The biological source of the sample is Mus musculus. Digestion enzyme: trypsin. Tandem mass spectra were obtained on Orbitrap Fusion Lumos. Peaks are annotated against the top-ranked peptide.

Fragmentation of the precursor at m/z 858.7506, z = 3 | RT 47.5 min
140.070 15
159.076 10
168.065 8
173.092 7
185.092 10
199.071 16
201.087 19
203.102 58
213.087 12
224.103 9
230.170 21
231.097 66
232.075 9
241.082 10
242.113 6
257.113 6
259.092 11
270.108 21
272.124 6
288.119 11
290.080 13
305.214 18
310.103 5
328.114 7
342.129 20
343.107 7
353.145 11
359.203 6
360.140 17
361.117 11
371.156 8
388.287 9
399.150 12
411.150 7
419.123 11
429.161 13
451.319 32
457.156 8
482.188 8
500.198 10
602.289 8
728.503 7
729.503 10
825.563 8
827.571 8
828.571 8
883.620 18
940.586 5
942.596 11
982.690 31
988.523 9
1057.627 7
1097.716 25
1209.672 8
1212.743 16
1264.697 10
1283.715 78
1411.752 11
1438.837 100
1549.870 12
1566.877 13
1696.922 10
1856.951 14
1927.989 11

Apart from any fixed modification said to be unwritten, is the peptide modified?
Yes, the peptide has carbamidomethylation on C8, a TMTpro tag on K16 and a TMTpro tag on K17.

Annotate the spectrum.
y7	1438.837
b2	231.097
a2	203.102
y1	451.319
y3	982.690
y4	1097.716
internal-ESA-H2O	270.108
b3-H2O	342.129
internal-AE	201.087
y2	883.620
whole tag	305.214
b3	360.140
y5	1212.743
y10	1856.951
b4-H2O	429.161
internal-C(+57.02)E	290.080
b2-H2O	213.087
y8-H2O	1549.870
internal-EE	259.092
internal-EAC(+57.02)	361.117
internal-C(+57.02)EE	419.123
y11	1927.989
internal-ESA	288.119
b5-H2O	500.198
y9	1696.922
internal-SA	159.076
internal-EE-H2O	241.082
internal-AC(+57.02)	232.075
internal-PEDDVK(+304.21)	988.523
internal-PEDD	457.156
internal-EAC(+57.02)-H2O	343.107
internal-AE-CO	173.092
internal-AEA	272.124

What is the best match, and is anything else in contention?
1) TEESAEAC(+57.02)EEPEDDVK(+304.21)K(+304.21) (99%)